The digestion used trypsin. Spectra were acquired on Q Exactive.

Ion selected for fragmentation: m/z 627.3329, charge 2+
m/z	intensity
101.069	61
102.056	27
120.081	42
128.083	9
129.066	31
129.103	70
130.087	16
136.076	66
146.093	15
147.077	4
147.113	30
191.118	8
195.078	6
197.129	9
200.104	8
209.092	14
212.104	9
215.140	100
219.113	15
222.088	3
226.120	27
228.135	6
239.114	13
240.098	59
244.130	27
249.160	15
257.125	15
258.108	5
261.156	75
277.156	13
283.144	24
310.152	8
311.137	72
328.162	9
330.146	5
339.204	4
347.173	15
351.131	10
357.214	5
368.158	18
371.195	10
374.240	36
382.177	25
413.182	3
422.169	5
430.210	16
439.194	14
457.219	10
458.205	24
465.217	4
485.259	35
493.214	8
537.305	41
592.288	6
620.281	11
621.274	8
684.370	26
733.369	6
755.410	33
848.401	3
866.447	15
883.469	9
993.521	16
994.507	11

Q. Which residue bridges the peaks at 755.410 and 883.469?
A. The gap is 128.059, which matches glutamine (Q), residue mass 128.059.

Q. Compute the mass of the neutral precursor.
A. A neutral mass of 1252.651 Da follows from (m/z − 1.00728) × 2.

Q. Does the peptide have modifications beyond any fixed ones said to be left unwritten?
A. Negative.

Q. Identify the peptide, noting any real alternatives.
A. LEQQAFYLNK (firm, 99%)

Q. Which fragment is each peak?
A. 147.113 is y1, 261.156 is y2, 374.240 is y3, 537.305 is y4, 684.370 is y5, 755.410 is y6, 883.469 is y7, 371.195 is b3, 129.103 is y1-H2O, 130.087 is y1-NH3, 244.130 is y2-NH3, 357.214 is y3-NH3, 866.447 is y7-NH3, 994.507 is y8-NH3, 215.140 is a2, 191.118 is internal-AF-CO, 200.104 is internal-QA, 219.113 is internal-AF, 228.135 is internal-LN, 240.098 is internal-EQ-H2O, 249.160 is internal-YL-CO, 257.125 is internal-QQ, 258.108 is internal-EQ, 277.156 is internal-YL, 328.162 is internal-QQA, 347.173 is internal-QAF, 382.177 is internal-AFY, 102.056 is immonium E, 120.081 is immonium F, 136.076 is immonium Y

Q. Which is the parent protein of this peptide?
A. Leucine-rich repeat domain-containing protein (FUT82_14600, A0AAE6IW83, Treponema phagedenis), residues 230 to 239 (other genes whose proteins hold it: 1).

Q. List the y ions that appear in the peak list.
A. y1, y2, y3, y4, y5, y6 and y7.

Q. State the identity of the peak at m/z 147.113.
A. The peak at m/z 147.113 is assigned to y1, which represents the last residue (K), charge 1+.

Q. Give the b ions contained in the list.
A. b3.